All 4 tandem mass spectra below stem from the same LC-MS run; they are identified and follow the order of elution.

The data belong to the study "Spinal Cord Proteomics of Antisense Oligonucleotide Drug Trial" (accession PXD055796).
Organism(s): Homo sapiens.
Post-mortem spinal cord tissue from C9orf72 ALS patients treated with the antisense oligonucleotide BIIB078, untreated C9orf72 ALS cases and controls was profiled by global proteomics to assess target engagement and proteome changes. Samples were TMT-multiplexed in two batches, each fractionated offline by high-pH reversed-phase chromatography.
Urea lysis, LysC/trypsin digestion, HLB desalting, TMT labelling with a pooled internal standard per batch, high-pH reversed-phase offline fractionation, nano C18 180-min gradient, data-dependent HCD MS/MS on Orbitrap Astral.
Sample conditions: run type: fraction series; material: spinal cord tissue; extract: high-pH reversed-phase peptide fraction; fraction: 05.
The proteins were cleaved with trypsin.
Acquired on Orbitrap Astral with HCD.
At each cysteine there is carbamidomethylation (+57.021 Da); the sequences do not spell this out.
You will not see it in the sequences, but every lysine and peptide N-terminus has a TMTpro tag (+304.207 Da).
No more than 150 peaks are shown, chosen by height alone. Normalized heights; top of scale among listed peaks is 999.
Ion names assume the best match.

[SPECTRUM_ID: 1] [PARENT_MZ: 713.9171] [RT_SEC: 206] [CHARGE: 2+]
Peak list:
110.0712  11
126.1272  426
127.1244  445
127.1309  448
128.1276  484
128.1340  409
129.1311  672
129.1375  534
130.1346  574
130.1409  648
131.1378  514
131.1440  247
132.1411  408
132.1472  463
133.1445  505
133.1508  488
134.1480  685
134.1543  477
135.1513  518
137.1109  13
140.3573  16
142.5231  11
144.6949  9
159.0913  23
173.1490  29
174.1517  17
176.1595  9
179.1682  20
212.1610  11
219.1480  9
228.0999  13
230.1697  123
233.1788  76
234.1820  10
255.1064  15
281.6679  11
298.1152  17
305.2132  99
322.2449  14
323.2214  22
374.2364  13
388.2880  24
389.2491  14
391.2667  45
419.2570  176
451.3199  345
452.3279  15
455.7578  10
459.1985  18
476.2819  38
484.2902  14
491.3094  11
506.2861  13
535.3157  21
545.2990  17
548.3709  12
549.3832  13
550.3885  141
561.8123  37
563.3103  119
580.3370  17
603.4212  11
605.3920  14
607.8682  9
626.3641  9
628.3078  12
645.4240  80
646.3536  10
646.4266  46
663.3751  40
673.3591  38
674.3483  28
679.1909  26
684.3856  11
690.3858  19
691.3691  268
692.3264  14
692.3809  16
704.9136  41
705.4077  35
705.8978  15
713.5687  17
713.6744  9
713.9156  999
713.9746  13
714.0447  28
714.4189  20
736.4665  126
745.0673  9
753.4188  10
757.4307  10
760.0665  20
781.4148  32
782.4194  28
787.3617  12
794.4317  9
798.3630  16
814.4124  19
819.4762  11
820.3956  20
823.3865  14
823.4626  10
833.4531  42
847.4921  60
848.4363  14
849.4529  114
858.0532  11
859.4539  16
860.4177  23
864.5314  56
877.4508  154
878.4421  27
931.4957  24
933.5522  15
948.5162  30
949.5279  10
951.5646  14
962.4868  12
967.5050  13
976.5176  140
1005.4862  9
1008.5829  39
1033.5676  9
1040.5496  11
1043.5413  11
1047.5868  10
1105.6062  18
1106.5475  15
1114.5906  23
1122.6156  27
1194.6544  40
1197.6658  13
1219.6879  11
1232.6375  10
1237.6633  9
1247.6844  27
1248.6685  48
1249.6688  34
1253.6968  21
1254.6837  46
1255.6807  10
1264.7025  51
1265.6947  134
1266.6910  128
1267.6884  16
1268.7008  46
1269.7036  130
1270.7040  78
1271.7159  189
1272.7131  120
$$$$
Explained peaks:
451.32: y1 +K
550.39: y2 +V
736.47: y3 +W
864.53: y4 +Q
951.56: y5 +S
1008.58: y6 +G
419.26: b1 +N
476.28: b2 +G
563.31: b3 +S
691.37: b4 +Q
877.45: b5 +W
976.52: b6 +V
847.49: y4-NH3
933.55: y5-H2O
545.30: b3-H2O
673.36: b4-H2O
674.35: b4-NH3
860.42: b5-NH3
391.27: a1
535.32: a3
663.38: a4
849.45: a5
948.52: a6
704.91: precursor-H2O 2+
713.92: precursor 2+
459.20: internal-GSQW
159.09: immonium W
305.21: cleaved tag
126.13: reporter
127.12: reporter
127.13: reporter
128.13: reporter
128.13: reporter
129.13: reporter
129.14: reporter
130.13: reporter
130.14: reporter
131.14: reporter
131.14: reporter
132.14: reporter
132.15: reporter
133.14: reporter
133.15: reporter
134.15: reporter
134.15: reporter
135.15: reporter
452.33: y1 13C
714.42: precursor 2+ 13C
949.53: a6 13C
Sequence: NGSQWVK (confidence 99%)
Elemental formula: C52[13C]14H105N13[15N]4O17
Theoretical neutral mass: 1425.8225 Da
Explained intensity: 82%
Bonds covered: 6 of 6
Measured neutral mass: 1425.820 Da

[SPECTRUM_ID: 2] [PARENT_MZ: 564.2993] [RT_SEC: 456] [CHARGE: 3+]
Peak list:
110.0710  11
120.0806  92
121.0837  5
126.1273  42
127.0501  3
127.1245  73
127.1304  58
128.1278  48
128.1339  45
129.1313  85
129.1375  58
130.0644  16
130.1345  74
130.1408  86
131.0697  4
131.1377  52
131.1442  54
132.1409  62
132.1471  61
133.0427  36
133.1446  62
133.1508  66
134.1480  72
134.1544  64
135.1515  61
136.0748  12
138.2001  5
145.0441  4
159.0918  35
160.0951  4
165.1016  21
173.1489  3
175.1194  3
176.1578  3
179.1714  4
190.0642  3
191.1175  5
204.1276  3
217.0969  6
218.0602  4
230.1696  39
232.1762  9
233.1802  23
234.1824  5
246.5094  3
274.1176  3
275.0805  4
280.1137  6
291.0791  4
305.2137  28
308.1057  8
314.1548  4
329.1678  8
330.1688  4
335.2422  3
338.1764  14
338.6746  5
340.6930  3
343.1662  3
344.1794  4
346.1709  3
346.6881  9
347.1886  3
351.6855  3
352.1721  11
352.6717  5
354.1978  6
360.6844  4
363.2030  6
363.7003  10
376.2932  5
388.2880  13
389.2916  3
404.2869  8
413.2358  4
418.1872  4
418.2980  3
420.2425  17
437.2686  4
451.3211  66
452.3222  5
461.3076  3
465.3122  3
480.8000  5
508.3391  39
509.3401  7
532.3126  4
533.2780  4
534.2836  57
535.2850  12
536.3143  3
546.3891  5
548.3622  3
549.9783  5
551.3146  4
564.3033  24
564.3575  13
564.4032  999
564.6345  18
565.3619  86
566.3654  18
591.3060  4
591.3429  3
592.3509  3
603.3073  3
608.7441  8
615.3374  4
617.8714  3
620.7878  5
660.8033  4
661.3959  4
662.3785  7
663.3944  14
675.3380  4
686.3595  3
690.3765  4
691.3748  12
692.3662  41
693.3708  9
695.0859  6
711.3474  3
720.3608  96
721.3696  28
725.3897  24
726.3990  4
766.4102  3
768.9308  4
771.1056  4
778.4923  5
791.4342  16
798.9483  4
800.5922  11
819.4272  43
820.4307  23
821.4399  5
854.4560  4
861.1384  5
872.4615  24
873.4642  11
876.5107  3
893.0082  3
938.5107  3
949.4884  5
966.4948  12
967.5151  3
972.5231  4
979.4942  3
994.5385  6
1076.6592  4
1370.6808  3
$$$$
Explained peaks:
451.32: y1 +K
508.34: y2 +G
725.39: y4 +CG
363.20: y4 2+
872.46: y5 +F
420.24: b1 +D
534.28: b2 +N
720.36: b3 +W
819.43: b4 +V
966.49: b5 +F
949.49: b5-NH3
692.37: a3
791.43: a4
564.30: precursor 3+
190.06: internal-CG-CO
218.06: internal-CG
275.08: internal-CGG
308.11: internal-FC
120.08: immonium F
133.04: immonium C(cam)
159.09: immonium W
305.21: cleaved tag
126.13: reporter
127.12: reporter
127.13: reporter
128.13: reporter
128.13: reporter
129.13: reporter
129.14: reporter
130.13: reporter
130.14: reporter
131.14: reporter
131.14: reporter
132.14: reporter
132.15: reporter
133.14: reporter
133.15: reporter
134.15: reporter
134.15: reporter
135.15: reporter
121.08: immonium F 13C
160.10: immonium W 13C
452.32: y1 13C
509.34: y2 13C
535.29: b2 13C
564.63: precursor 3+ 13C
693.37: a3 13C
721.37: b3 13C
726.40: y4 13C
820.43: b4 13C
821.44: b4 13C2
873.46: y5 13C
Sequence: DNWVFCGGK (confidence 99%)
Elemental formula: C64[13C]14H117N15[15N]4O20S
Theoretical neutral mass: 1689.8794 Da
Explained intensity: 54%
Bonds covered: 7 of 8
Measured neutral mass: 1689.876 Da

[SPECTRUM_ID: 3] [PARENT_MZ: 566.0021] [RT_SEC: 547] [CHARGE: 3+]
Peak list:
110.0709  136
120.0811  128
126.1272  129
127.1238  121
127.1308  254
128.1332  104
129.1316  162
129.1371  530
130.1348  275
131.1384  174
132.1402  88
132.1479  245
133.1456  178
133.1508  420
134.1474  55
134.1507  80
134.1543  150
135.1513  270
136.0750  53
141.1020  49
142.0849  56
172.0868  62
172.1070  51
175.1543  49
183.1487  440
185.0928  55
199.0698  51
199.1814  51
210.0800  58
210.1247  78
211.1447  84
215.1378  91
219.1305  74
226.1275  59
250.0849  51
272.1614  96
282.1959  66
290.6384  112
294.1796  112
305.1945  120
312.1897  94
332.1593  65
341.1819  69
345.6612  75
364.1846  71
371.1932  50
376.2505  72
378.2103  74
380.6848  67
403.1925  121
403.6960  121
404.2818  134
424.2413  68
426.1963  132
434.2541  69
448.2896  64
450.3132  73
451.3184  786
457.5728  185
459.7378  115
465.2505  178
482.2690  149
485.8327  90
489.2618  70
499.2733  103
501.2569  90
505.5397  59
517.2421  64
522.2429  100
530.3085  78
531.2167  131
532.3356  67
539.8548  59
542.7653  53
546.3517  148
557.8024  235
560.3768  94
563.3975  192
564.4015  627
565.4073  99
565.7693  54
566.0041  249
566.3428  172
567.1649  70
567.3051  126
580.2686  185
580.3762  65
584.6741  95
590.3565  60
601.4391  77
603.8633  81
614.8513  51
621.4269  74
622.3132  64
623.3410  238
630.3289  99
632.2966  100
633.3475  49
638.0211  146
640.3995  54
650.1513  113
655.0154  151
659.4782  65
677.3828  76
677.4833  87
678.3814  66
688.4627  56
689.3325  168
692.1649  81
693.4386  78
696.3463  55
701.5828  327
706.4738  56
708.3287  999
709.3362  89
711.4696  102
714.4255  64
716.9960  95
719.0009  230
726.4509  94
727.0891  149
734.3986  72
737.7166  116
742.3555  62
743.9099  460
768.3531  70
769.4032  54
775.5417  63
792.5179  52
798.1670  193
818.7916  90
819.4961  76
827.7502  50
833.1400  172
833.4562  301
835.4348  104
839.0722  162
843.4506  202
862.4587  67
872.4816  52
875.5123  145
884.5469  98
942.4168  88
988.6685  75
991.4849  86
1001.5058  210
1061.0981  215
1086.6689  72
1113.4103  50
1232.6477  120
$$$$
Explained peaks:
451.32: y1 +K
564.40: y2 +L
677.48: y3 +L
988.67: y6 +PLT
580.27: b2 +CD
708.33: b3 +Q
659.48: y3-H2O
485.83: y6-H2O 2+
1001.51: b6-H2O
566.00: precursor 3+
294.18: internal-PLT-H2O
312.19: internal-PLT
126.13: reporter
127.12: reporter
127.13: reporter
128.13: reporter
129.13: reporter
129.14: reporter
130.13: reporter
131.14: reporter
132.14: reporter
132.15: reporter
133.15: reporter
133.15: reporter
134.15: reporter
134.15: reporter
134.15: reporter
135.15: reporter
565.41: y2 13C
566.34: precursor 3+ 13C
709.34: b3 13C
Sequence: CDQPLTLLK (confidence 99%)
Elemental formula: C63[13C]14H132N14[15N]4O21S
Theoretical neutral mass: 1694.9886 Da
Explained intensity: 37%
Bonds covered: 5 of 8
Measured neutral mass: 1694.984 Da

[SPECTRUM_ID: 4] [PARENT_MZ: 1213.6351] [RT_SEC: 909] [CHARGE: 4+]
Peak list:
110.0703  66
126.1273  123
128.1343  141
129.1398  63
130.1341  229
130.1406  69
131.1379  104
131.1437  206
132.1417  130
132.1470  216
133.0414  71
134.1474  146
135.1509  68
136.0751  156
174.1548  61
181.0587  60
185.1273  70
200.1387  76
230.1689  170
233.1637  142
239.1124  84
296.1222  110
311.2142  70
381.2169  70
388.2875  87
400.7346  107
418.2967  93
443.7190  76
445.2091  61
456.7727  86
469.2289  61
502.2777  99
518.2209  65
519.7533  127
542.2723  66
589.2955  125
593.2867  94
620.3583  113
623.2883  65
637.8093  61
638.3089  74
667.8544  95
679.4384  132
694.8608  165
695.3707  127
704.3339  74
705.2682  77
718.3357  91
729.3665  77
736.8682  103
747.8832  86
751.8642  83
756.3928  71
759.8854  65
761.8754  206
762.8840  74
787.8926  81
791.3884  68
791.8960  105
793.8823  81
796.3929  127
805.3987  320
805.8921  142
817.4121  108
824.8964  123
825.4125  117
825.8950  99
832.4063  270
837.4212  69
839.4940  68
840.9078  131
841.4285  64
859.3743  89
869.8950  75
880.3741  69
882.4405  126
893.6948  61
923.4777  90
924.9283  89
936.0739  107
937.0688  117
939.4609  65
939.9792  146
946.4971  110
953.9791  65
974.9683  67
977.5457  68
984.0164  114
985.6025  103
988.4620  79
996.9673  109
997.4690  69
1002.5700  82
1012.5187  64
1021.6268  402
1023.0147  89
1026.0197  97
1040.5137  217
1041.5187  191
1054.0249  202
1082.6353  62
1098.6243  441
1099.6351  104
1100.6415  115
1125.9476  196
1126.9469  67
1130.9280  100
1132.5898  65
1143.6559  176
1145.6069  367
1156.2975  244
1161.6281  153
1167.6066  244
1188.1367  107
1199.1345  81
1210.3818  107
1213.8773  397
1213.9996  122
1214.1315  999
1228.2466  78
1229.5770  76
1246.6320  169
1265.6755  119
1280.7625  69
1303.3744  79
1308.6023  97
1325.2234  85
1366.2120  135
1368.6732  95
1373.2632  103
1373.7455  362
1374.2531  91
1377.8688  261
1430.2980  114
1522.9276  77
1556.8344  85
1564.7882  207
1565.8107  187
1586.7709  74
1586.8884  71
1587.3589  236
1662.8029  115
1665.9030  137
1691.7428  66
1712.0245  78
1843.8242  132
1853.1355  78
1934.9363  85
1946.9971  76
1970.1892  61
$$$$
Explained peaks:
1098.62: y12
936.07: y16 2+
1970.19: y17 +V
985.60: y17 2+
1373.26: y24 2+
1156.30: y31 3+
418.30: b1 +I
620.36: b3 +DS
1040.51: b6 +YQE
761.88: b10 2+
805.40: b11 2+ +S
840.91: b12 2+ +A
1054.02: b16 2+
1853.14: y16-H2O
1368.67: b9-NH3
796.39: b11-H2O 2+
1662.80: b12-H2O
832.41: b12-NH3 2+
988.46: b15-H2O 2+
518.22: internal-YQEP
705.27: internal-PDTFED
110.07: immonium H
136.08: immonium Y
126.13: reporter
128.13: reporter
129.14: reporter
130.13: reporter
130.14: reporter
131.14: reporter
131.14: reporter
132.14: reporter
132.15: reporter
134.15: reporter
135.15: reporter
1041.52: b6 13C
1099.64: y12 13C
1100.64: y12 13C2
Sequence: IDSYQEPFTHSAPESIPDTFEDAVNILKPSTIIGVAGAGR (confidence 90%)
Elemental formula: C205[13C]14H342N50[15N]4O69
Theoretical neutral mass: 4850.5264 Da
Explained intensity: 29%
Bonds covered: 11 of 39
Measured neutral mass: 4850.511 Da